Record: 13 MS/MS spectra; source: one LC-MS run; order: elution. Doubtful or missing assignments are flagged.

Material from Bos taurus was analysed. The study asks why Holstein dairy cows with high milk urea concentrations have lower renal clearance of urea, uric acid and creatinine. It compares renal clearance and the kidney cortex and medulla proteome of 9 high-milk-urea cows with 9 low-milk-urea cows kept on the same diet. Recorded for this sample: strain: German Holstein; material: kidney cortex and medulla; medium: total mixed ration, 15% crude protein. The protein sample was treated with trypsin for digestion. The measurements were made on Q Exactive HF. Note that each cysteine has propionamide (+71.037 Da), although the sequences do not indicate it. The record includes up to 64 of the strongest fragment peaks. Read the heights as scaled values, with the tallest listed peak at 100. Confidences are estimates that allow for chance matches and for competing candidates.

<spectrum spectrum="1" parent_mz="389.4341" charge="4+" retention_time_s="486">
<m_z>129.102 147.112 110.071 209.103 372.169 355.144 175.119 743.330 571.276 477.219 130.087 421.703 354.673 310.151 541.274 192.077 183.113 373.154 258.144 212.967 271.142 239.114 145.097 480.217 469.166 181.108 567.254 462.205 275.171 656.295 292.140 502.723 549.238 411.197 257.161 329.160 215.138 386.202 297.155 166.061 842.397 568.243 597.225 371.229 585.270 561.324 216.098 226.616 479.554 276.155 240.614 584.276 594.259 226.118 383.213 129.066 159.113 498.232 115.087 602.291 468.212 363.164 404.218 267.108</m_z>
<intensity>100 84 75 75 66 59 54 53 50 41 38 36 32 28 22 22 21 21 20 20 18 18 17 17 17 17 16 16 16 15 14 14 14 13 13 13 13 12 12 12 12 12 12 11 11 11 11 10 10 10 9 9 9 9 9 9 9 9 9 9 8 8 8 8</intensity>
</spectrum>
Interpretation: TAHTSSQVSDHEQK (confident, 99%)
Calculated monoisotopic mass: 1553.7070 Da
Share of listed intensity explained: 64%
Backbone bonds with an ion: 11 of 13
Organism: Bos taurus
Observed mass: 1553.707 Da
Peaks accounted for:
- 129.102: y1-H2O
- 147.112: y1
- 110.071: H immonium
- 209.103: int(AH)
- 372.169: y6++
- 743.330: y6
- 477.219: y8-NH3++
- 130.087: y1-NH3
- 421.703: y7++
- 310.151: b3
- 541.274: y4
- 258.144: y2-NH3
- 271.142: y4++
- 239.114: int(HT)
- 145.097: a2
- 480.217: b5-H2O
- 469.166: int(SDHE)
- 181.108: int(AH-CO)
- 567.254: b6-H2O
- 275.171: y2
- 656.295: y5
- 292.140: b3-H2O
- 411.197: b4
- 257.161: y2-H2O
- 386.202: y3-H2O
- 842.397: y7
- 585.270: b6
- 216.098: int(SQ)
- 240.614: b5-H2O++
- 498.232: b5
- 363.164: y6-H2O++
- 404.218: y3
- 267.108: int(HE)

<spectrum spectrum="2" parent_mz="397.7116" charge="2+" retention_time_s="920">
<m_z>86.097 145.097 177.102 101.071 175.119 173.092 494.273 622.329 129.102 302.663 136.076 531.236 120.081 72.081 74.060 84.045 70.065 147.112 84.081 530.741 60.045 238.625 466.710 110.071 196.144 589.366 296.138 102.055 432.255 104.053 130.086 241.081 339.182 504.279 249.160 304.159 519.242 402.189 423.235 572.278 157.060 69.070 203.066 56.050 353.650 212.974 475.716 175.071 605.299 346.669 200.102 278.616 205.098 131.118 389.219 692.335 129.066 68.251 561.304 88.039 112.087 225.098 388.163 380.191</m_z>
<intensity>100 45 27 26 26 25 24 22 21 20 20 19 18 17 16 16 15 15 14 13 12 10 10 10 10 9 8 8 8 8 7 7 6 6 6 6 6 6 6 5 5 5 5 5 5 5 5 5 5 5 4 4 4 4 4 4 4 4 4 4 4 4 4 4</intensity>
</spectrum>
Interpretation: TAQATFR (confident, 98%)
Calculated monoisotopic mass: 793.4083 Da
Share of listed intensity explained: 34%
Backbone bonds with an ion: 4 of 6
Organism: Bos taurus
Observed mass: 793.409 Da
Peaks accounted for:
- 145.097: a2
- 101.071: Q immonium
- 175.119: y1
- 173.092: b2
- 494.273: y4
- 622.329: y5
- 302.663: y5-H2O++
- 120.081: F immonium
- 74.060: a1
- 84.045: Q-NH3 immonium
- 423.235: y3
- 605.299: y5-NH3
- 112.087: R-NH3 immonium

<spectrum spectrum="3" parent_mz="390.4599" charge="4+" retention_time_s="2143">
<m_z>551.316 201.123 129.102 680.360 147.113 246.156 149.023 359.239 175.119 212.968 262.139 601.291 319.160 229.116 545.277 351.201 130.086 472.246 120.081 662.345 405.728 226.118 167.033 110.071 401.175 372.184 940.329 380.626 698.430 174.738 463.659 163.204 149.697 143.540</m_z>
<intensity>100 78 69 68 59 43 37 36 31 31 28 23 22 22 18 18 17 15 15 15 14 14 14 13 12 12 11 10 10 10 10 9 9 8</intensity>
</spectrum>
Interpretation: RDESLKVDEQLAR (confident, 99%)
Calculated monoisotopic mass: 1557.8111 Da
Share of listed intensity explained: 20%
Backbone bonds with an ion: 6 of 12
Observed mass: 1557.810 Da
Peaks accounted for:
- 246.156: y2
- 359.239: y3
- 175.119: y1
- 601.291: b5
- 472.246: b8++
- 405.728: b7-H2O++
- 401.175: b3

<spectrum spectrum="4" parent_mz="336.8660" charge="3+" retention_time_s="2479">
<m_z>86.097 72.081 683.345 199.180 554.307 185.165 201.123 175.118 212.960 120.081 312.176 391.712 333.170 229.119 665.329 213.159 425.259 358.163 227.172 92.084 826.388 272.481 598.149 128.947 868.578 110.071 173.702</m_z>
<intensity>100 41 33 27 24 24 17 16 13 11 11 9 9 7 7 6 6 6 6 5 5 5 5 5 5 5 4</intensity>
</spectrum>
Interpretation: LLVEEIHR (confident, 99%)
Calculated monoisotopic mass: 1007.5764 Da
Share of listed intensity explained: 86%
Backbone bonds with an ion: 6 of 7
Observed mass: 1007.576 Da
Peaks accounted for:
- 86.097: L/I immonium
- 72.081: V immonium
- 683.345: y5
- 199.180: a2
- 554.307: y4
- 185.165: int(LV-CO)
- 201.123: int(VE-CO)
- 175.118: y1
- 312.176: y2
- 391.712: y6++
- 333.170: y5-H2O++
- 229.119: int(VE)
- 665.329: y5-H2O
- 213.159: int(LV)
- 425.259: y3
- 358.163: int(VEE)
- 227.172: b2
- 110.071: H immonium

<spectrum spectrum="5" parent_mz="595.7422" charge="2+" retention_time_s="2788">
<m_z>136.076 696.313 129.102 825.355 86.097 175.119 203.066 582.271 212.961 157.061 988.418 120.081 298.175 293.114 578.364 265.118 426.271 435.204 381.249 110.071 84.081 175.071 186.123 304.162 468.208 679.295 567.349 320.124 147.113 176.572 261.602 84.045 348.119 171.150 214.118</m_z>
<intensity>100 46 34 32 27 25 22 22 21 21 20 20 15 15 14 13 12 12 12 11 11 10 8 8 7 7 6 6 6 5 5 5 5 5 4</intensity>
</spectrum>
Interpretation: SDYENFMER (confident, 99%)
Calculated monoisotopic mass: 1189.4710 Da
Share of listed intensity explained: 60%
Backbone bonds with an ion: 7 of 8
Organism: Bos taurus
Observed mass: 1189.470 Da
Peaks accounted for:
- 136.076: Y immonium
- 696.313: y5
- 825.355: y6
- 175.119: y1
- 203.066: b2
- 582.271: y4
- 988.418: y7
- 120.081: F immonium
- 293.114: int(YE)
- 265.118: int(YE-CO)
- 435.204: y3
- 175.071: a2
- 304.162: y2
- 84.045: E-H2O immonium
- 348.119: b3-H2O

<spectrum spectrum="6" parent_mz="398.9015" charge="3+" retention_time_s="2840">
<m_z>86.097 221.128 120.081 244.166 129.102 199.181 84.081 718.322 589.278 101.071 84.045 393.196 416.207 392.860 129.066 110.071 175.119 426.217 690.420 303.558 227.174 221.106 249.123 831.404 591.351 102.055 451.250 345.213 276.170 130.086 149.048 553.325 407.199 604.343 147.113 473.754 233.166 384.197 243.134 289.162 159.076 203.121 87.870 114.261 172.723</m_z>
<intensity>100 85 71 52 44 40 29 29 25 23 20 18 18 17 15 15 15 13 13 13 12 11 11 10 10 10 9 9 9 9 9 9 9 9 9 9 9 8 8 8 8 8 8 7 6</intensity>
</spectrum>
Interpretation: AGTFKVVFTPK (confident, 99%)
Calculated monoisotopic mass: 1193.6808 Da
Share of listed intensity explained: 34%
Backbone bonds with an ion: 6 of 10
Organism: Bos taurus
Observed mass: 1193.683 Da
Peaks accounted for:
- 120.081: F immonium
- 244.166: y2
- 129.102: y1-H2O
- 84.081: K-NH3 immonium
- 101.071: a2
- 129.066: b2
- 690.420: y6
- 591.351: y5
- 345.213: y3
- 130.086: y1-NH3
- 553.325: y10-H2O++
- 604.343: b6
- 147.113: y1

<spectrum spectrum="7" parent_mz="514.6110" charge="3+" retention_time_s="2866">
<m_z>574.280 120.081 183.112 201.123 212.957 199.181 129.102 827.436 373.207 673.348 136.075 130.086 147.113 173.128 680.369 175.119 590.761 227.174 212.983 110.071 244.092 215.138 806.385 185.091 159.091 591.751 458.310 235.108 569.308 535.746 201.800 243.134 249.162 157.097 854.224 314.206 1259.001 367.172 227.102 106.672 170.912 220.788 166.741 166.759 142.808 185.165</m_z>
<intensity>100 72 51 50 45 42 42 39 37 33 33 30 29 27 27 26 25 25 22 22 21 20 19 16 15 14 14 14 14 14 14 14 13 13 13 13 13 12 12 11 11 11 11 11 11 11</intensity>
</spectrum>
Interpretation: ILSLAQDQVGGSPEK (fairly confident, 90%)
Calculated monoisotopic mass: 1540.8097 Da
Share of listed intensity explained: 31%
Backbone bonds with an ion: 6 of 14
Organism: Bos taurus
Observed mass: 1540.811 Da
Peaks accounted for:
- 574.280: y6
- 199.181: a2
- 129.102: y1-H2O
- 373.207: y3
- 673.348: y7
- 130.086: y1-NH3
- 147.113: y1
- 227.174: b2
- 314.206: b3

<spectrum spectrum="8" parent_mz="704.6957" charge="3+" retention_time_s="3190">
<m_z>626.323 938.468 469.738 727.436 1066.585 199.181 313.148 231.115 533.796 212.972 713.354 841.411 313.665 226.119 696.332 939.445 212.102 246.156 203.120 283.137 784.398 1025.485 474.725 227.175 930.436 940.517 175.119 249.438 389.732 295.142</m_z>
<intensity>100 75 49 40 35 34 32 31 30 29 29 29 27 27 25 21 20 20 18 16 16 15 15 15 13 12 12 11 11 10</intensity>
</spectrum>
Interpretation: LIPNATATGTFSPGASPGPEAR (fairly confident, 90%)
Calculated monoisotopic mass: 2111.0647 Da
Share of listed intensity explained: 68%
Backbone bonds with an ion: 10 of 21
Organism: Bos taurus
Observed mass: 2111.065 Da
Peaks accounted for:
- 626.323: y6
- 938.468: y10
- 469.738: y10++
- 199.181: a2
- 313.148: int(SPGA)
- 713.354: y7
- 841.411: y9
- 313.665: y6++
- 226.119: int(PGA)
- 696.332: y7-NH3
- 212.102: int(PN)
- 246.156: y2
- 283.137: int(PNA)
- 784.398: y8
- 1025.485: y11
- 227.175: b2
- 940.517: b10
- 175.119: y1

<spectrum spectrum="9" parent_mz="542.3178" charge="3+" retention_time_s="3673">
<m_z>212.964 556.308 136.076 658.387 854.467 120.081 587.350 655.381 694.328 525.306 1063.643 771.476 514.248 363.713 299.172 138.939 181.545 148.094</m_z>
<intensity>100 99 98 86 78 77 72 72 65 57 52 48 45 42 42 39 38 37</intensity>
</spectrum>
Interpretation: KGDALAVAQLAGIQAAK (fairly confident, 90%)
Calculated monoisotopic mass: 1623.9308 Da
Share of listed intensity explained: 47%
Backbone bonds with an ion: 6 of 16
Observed mass: 1623.932 Da
Peaks accounted for:
- 556.308: b6
- 658.387: y7
- 854.467: b9
- 587.350: y6
- 655.381: b7
- 771.476: y8
- 363.713: b8++
- 299.172: int(VAQ)

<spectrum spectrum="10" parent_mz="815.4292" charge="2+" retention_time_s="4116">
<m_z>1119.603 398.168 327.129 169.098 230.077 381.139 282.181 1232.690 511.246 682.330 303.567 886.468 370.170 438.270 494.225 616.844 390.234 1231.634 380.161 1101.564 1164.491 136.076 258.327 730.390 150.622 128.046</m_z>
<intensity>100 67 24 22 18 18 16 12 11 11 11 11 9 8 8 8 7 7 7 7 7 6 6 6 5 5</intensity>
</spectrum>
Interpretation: DNPALPAGLVYEGVSK (fairly confident, 90%)
Calculated monoisotopic mass: 1628.8410 Da
Share of listed intensity explained: 85%
Backbone bonds with an ion: 6 of 15
Organism: Bos taurus
Observed mass: 1628.844 Da
Peaks accounted for:
- 1119.603: y11
- 398.168: b4
- 327.129: b3
- 169.098: int(PA)
- 230.077: b2
- 381.139: b4-NH3
- 282.181: int(PAL)
- 1232.690: y12
- 511.246: b5
- 682.330: y6
- 370.170: a4
- 438.270: int(PAGLV)
- 494.225: b5-NH3
- 616.844: y12++
- 390.234: y4
- 380.161: b4-H2O
- 136.076: Y immonium

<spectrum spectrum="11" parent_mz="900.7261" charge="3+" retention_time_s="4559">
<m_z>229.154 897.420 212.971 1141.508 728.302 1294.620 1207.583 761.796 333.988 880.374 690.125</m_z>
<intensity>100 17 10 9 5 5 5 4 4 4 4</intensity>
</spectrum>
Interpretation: MSQSLNHVPM(+15.99)PSDWNQWNCEPL (tentative, 60%); alternatively other (tentative, 40%)
Observed mass: 2699.156 Da
Peaks accounted for:
- 229.154: y2
- 897.420: b8
- 1141.508: b10
- 728.302: int(PSDWNQ)

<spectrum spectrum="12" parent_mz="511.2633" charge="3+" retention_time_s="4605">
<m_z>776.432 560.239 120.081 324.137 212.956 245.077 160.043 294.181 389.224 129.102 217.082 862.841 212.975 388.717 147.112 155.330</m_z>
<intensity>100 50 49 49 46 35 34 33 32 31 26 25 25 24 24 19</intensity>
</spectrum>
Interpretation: DEAFPPVPQSLGFK (fairly confident, 90%)
Calculated monoisotopic mass: 1530.7718 Da
Share of listed intensity explained: 62%
Backbone bonds with an ion: 5 of 13
Organism: Bos taurus
Observed mass: 1530.768 Da
Peaks accounted for:
- 776.432: y7
- 560.239: b5
- 120.081: F immonium
- 245.077: b2
- 294.181: y2
- 129.102: y1-H2O
- 217.082: a2
- 388.717: y7++
- 147.112: y1

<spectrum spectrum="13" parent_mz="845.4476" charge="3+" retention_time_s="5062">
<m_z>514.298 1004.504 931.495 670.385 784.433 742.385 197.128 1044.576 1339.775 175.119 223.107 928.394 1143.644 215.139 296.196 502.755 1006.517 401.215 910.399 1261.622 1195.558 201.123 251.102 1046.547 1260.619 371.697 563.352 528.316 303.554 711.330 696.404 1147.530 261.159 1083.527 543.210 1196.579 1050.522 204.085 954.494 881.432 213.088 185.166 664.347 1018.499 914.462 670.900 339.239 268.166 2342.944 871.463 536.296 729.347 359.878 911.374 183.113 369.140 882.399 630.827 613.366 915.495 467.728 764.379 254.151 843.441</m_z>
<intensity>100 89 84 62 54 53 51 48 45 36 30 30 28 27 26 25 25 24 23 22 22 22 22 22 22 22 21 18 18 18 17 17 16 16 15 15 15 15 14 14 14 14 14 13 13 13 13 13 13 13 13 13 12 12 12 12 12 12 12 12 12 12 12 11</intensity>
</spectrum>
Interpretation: SYYEQTGVGPLPVVLFNGVPLER (confident, 99%)
Calculated monoisotopic mass: 2533.3217 Da
Share of listed intensity explained: 49%
Backbone bonds with an ion: 12 of 22
Organism: Bos taurus
Observed mass: 2533.321 Da
Peaks accounted for:
- 514.298: y4
- 931.495: y8
- 670.385: y6
- 784.433: y7
- 197.128: int(PV)
- 1044.576: y9
- 1339.775: y12
- 175.119: y1
- 223.107: a2
- 928.394: b8
- 1143.644: y10
- 296.196: int(PVV)
- 910.399: b8-H2O
- 1195.558: b11
- 251.102: b2
- 261.159: int(LF)
- 543.210: b4
- 914.462: y8-NH3
- 268.166: int(GPL)
- 911.374: b8-NH3
- 613.366: y5
- 254.151: int(VGP)